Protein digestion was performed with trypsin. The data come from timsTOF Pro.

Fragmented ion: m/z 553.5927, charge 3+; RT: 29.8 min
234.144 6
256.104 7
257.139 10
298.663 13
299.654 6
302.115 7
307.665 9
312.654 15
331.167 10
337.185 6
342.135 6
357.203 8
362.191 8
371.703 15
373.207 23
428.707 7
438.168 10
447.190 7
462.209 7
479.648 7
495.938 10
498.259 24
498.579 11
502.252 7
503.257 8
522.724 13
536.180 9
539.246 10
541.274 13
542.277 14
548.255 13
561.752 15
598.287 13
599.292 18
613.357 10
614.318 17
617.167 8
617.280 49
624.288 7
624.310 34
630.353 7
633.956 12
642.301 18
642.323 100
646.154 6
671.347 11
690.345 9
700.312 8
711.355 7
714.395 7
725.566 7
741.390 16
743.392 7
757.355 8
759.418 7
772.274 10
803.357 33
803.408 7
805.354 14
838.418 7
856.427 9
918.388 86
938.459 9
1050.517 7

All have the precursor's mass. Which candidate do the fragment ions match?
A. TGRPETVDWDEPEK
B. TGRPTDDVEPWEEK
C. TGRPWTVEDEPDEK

Answer: A
b and y ions matched to peaks: 10 for A, 1 for B and 2 for C.

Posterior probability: 0.99
Assigned peaks:
* 373.207 = y3
* 502.252 = y4
* 617.280 = y5
* 803.357 = y6
* 918.388 = y7
* 541.274 = b5
* 642.323 = b6
* 741.390 = b7
* 856.427 = b8
* 428.707 = b8++
* 624.310 = b6-H2O
* 362.191 = b7-H2O++
* 838.418 = b8-H2O
* 302.115 = internal DW